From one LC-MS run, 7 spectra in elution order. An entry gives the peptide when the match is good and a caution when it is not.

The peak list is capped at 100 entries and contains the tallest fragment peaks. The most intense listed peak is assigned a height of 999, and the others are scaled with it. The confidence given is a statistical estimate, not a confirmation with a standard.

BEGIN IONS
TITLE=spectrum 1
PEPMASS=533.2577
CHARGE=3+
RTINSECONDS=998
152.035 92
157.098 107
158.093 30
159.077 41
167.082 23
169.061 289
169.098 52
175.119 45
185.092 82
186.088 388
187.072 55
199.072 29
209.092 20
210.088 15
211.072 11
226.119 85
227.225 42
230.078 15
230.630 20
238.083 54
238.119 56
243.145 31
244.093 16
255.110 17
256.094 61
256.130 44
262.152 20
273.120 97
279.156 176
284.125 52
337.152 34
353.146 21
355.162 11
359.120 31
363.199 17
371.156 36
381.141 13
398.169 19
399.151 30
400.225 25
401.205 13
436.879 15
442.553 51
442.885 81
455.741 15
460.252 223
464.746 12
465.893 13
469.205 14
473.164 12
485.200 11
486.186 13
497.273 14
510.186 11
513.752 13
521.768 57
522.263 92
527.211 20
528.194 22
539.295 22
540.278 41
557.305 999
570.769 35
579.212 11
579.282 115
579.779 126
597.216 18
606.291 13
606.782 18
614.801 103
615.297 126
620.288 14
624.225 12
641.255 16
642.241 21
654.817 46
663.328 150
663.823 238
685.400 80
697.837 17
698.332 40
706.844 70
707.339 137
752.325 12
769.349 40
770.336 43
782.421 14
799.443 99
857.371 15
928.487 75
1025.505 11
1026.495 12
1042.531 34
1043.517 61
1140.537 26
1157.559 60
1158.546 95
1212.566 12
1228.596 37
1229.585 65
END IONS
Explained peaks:
y1 +R 175.119
y2 +S 262.152
y3 +T 363.199
y4 +P 460.252
y4^2+ 230.630
y5 +P 557.305
y5^2+ 279.156
y6 +K 685.400
y7 +N 799.443
y7^2+ 400.225
y8 +E 928.487
y8^2+ 464.746
y9 +N 1042.531
y9^2+ 521.768
y10 +N(deam) 1157.559
y10^2+ 579.282
y11 +A 1228.596
y11^2+ 614.801
y12^2+ +P 663.328
y12^3+ 442.553
y13^2+ +S 706.844
b2 +GQ 186.088
b3 +S 273.120
y5-H2O 539.295
y5-NH3 540.278
y7-NH3 782.421
y8-H2O^2+ 455.741
y9-NH3 1025.505
y10-NH3 1140.537
y10-NH3^2+ 570.769
y11-NH3^2+ 606.291
y12-NH3^2+ 654.817
y13-H2O^2+ 697.837
y13-NH3^2+ 698.332
b2-NH3 169.061
b3-H2O 255.110
b3-NH3 256.094
b4-NH3 353.146
a2 158.093
internal SP-CO 157.098
internal AN(deam)-CO 159.077
internal SP-H2O 167.082
internal PA 169.098
internal SP 185.092
internal AN(deam) 187.072
internal N(deam)N 230.078
internal SPA-H2O 238.119
internal NK 243.145
internal NE 244.093
internal SPA 256.130
internal PAN(deam) 284.125
internal N(deam)NE 359.120
internal SPAN(deam) 371.156
internal PAN(deam)N 398.169
internal N(deam)NEN 473.164
internal PAN(deam)NE 527.211
internal PAN(deam)NEN 641.255
y12^3+ 13C 442.885
y10^2+ 13C 579.779
y11^2+ 13C 615.297
Suggested sequence: GQSPAN(deam)NENKPPTSR (toss-up, 50%); alternatively GQSPANN(deam)ENKPPTSR (toss-up, 50%)
The fragments leave the site open.
Taxon: Danio rerio

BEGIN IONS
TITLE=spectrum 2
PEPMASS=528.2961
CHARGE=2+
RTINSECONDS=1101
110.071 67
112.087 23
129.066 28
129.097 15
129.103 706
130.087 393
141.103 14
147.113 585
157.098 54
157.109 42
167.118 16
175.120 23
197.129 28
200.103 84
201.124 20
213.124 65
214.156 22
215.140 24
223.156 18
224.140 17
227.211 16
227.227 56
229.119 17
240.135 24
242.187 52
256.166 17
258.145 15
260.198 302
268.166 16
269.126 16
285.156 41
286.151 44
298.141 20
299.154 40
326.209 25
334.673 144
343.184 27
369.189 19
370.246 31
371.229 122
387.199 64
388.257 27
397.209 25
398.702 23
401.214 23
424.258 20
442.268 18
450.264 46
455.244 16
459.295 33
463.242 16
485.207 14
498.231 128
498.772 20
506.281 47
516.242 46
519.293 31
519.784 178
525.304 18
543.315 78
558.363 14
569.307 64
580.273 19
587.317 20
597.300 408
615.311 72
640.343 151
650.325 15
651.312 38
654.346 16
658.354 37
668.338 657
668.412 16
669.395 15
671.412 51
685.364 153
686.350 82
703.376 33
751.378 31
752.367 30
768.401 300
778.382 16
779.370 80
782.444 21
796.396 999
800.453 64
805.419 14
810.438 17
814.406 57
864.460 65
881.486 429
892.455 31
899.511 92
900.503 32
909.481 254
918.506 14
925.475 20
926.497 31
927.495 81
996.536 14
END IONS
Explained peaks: none
Suggested sequence: unknown

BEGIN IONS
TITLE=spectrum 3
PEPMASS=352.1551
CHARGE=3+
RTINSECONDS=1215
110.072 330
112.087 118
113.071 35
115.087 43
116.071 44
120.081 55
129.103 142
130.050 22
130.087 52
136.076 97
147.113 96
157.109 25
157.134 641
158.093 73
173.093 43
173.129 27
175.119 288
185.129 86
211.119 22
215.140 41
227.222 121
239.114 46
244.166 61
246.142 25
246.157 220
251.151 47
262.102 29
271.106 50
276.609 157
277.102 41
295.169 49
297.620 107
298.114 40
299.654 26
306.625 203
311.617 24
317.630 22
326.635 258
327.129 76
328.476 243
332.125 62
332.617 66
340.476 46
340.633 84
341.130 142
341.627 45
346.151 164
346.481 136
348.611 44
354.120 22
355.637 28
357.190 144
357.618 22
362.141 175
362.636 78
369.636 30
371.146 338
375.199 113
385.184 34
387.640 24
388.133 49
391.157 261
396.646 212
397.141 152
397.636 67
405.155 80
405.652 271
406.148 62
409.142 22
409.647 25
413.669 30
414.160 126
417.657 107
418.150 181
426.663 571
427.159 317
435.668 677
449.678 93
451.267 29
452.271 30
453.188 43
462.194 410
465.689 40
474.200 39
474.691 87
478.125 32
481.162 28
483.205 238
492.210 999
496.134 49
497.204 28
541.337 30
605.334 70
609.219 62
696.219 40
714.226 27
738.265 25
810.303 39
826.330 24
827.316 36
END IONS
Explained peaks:
y1 +R 175.119
y2 +A 246.157
y3 +E 375.199
y6^2+ +E(ca)AQ 371.146
y7^2+ +E 435.668
y8^2+ +L 492.210
y8^3+ 328.476
b2 +AL 185.129
b4 +EE(ca) 481.162
y1-H2O 157.109
y1-NH3 158.093
y3-H2O 357.190
y6-H2O^2+ 362.141
y6-NH3^2+ 362.636
y7-H2O^2+ 426.663
y7-NH3^2+ 427.159
y8-H2O^2+ 483.205
a2 157.134
prec-H2O^3+ 346.151
prec-NH3^3+ 346.481
internal EE(ca)AQ 496.134
immonium R-NH3 112.087
Suggested sequence: ALEEAQEAR and a calcium ion in place of two protons (+37.947 Da), position not fixed by the fragments (very likely, 90%)
Taxon: Danio rerio

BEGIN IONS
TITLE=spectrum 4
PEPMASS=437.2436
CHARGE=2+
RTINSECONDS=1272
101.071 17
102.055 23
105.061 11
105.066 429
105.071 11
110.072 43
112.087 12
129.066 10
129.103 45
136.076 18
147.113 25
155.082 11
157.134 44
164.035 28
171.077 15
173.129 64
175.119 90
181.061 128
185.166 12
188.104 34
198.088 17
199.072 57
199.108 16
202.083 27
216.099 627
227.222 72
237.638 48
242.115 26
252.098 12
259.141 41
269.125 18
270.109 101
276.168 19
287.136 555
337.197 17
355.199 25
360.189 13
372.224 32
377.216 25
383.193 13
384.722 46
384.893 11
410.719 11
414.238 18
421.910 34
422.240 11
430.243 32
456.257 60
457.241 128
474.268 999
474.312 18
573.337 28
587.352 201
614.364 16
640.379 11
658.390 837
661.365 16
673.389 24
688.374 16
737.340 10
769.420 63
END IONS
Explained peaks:
y1 +R 175.119
y2 +T 276.168
y3 +T 377.216
y4 +P 474.268
y4^2+ 237.638
y5 +I 587.352
y6 +A 658.390
b2 +SQ 216.099
b3 +A 287.136
y3-NH3 360.189
y4-H2O 456.257
y4-NH3 457.241
y6-H2O 640.379
y7-NH3 769.420
y7-H2O^2+ 384.722
b2-H2O 198.088
b2-NH3 199.072
b3-H2O 269.125
b3-NH3 270.109
b4-NH3 383.193
a2 188.104
a3 259.141
internal PT 199.108
immonium Q 101.071
immonium R-NH3 112.087
Suggested sequence: SQAIPTTR (near certain, 99%)
Modifications: none
Chemical formula: C36H64N12O13
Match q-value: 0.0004
Taxon: Danio rerio

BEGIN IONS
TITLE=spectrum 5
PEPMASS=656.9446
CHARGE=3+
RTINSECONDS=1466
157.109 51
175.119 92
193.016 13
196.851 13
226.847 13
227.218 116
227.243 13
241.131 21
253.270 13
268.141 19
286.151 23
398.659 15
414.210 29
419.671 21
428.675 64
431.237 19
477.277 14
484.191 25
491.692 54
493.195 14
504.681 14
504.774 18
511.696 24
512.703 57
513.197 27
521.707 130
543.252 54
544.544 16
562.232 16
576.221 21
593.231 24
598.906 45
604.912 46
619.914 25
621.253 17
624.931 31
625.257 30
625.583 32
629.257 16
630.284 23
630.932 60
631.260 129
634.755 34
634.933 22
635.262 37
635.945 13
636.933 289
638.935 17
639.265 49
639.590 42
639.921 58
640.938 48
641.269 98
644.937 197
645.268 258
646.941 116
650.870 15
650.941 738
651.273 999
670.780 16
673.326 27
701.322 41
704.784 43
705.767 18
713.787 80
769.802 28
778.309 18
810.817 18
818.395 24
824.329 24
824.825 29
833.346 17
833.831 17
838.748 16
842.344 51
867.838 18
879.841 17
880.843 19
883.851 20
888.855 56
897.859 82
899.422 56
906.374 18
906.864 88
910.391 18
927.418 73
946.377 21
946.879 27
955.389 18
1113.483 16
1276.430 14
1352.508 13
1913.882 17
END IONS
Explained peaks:
y1 +R 175.119
y3 +QQ 431.237
y6 +MQQ 818.395
y7^2+ +E(ca) 493.195
y8^2+ +G 521.707
y10^2+ +PE 634.755
y12^2+ +SA 713.787
y13^2+ +E 778.309
y15^2+ +GA 842.344
y16^2+ +E 906.864
y16^3+ 604.912
b2 +RE 286.151
b4 +GA 414.210
b5 +E 543.252
b6 +S 630.284
b7 +A 701.322
b9 +PE 927.418
b11^2+ +GE(ca) 576.221
b13^2+ +MQ 705.767
b14^2+ +Q 769.802
b15^2+ +Q 833.831
b16^2+ +Q 897.859
y1-H2O 157.109
y7-H2O^2+ 484.191
y8-H2O^2+ 512.703
y8-NH3^2+ 513.197
y12-H2O^2+ 704.784
y15-H2O^2+ 833.346
b2-H2O 268.141
b9-NH3 910.391
b15-H2O^2+ 824.825
b16-H2O^2+ 888.855
a7 673.326
a9 899.422
prec-H2O^3+ 650.941
prec-NH3^3+ 651.273
y10^2+ 13C 635.262
Suggested sequence: REGAESAPEGEMQQQQR with a calcium ion in place of two protons (+37.947 Da); the site is not settled (very likely, 90%)
Taxon: Danio rerio

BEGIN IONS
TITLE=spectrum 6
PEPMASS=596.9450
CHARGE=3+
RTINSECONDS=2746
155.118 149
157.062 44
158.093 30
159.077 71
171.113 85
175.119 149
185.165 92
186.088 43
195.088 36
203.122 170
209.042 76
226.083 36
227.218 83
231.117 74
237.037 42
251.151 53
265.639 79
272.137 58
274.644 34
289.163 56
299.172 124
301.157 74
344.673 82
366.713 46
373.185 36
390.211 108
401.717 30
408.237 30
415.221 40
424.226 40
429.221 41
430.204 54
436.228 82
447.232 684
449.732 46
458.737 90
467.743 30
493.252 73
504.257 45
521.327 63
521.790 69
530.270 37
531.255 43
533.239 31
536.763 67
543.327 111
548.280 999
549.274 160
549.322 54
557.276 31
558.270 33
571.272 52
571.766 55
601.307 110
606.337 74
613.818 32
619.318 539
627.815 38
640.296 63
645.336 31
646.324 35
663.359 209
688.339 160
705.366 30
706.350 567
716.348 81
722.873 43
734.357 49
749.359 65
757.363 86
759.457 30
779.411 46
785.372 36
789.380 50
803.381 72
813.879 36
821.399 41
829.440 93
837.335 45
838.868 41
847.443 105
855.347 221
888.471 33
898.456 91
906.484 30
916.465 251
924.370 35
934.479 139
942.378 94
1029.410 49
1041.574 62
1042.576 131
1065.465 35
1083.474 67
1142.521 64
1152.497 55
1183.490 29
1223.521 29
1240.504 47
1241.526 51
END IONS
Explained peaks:
y1 +R 175.119
y2 +N 289.163
y3 +T 390.211
y4 +G 447.232
y5 +T 548.280
y5^2+ 274.644
y6 +A 619.318
y7 +S 706.350
y8 +C[+45.9877] 855.347
y9 +S 942.378
y10 +S 1029.410
y12 +GP 1183.490
y13 +G 1240.504
b2 +LG 171.113
b3 +Q 299.172
b5 +LH 549.322
b6 +G 606.337
b7 +G 663.359
b9 +PS 847.443
b9^2+ 424.226
b10 +S 934.479
b10^2+ 467.743
b11 +C[+45.9877] 1083.474
y1-NH3 158.093
y2-NH3 272.137
y3-NH3 373.185
y4-H2O 429.221
y4-NH3 430.204
y5-H2O 530.270
y5-NH3 531.255
y5-H2O^2+ 265.639
y6-H2O 601.307
y6-H2O^2+ 301.157
y7-H2O 688.339
y7-H2O^2+ 344.673
y8-H2O 837.335
y9-H2O 924.370
b9-H2O 829.440
b9-H2O^2+ 415.221
b10-H2O 916.465
b10-H2O^2+ 458.737
b11-H2O 1065.465
b11-H2O^2+ 533.239
b12-H2O 1152.497
a10 906.484
internal SA 159.077
internal GQ 186.088
internal HG 195.088
internal SC[+45.9877]-CO 209.042
internal SC[+45.9877] 237.037
internal LH 251.151
Suggested sequence: LGQLHGGPSSC[+45.9877]SATGTNR (very likely, 90%)
Taxon: Achromobacter lyticus

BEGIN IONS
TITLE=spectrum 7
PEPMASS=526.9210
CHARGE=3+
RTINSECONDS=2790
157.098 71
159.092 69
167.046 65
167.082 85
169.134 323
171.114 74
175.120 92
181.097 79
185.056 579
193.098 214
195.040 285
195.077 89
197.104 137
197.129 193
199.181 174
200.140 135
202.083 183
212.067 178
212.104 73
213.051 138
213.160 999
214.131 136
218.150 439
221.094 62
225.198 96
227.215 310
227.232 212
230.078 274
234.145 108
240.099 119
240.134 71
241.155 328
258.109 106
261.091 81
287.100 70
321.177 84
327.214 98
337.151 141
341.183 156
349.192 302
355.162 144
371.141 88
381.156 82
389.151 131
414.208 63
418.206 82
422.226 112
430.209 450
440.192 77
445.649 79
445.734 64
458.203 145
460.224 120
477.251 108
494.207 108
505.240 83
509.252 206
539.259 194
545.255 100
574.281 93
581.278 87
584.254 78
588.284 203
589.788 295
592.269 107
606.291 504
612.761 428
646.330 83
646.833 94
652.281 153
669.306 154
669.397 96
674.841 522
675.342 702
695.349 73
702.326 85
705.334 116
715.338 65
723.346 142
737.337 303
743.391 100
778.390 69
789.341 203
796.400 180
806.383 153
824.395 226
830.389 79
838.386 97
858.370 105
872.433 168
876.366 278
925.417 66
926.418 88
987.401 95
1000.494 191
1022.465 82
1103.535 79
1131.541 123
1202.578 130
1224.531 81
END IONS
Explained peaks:
y2 +AK 218.150
y3 +M 349.192
y4 +Q 477.251
y5 +E 606.291
y6 +M 737.337
y7 +T 838.386
y8 +S 925.417
y9 +P 1022.465
y10^2+ +R 589.788
y11^2+ +I 646.330
y12^2+ +G 674.841
b2 +DN 230.078
b3 +G 287.100
y2-H2O 200.140
y4-NH3 460.224
y5-H2O 588.284
y10-NH3^2+ 581.278
b2-H2O 212.067
b2-NH3 213.051
b5-NH3 539.259
b7-NH3 723.346
b8-NH3 824.395
a2 202.083
internal GIR 327.214
internal MEQ-H2O 371.141
internal MEQ 389.151
y11^2+ 13C 646.833
y12^2+ 13C 675.342
y8 13C 926.418
Suggested sequence: DNGIRPSTMEQMAK at M+1 (near certain, 99%)
Modifications: none
Chemical formula: C63H108N20O23S2
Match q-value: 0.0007
Taxon: Danio rerio

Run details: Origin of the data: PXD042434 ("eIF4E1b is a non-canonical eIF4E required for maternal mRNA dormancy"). Source species: Danio rerio. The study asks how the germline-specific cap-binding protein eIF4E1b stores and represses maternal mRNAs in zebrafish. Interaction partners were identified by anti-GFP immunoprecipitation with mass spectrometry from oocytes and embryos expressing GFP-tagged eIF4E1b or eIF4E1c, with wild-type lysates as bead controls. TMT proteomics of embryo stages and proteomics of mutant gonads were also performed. The proteins were cleaved with trypsin. The fragmentation method was HCD.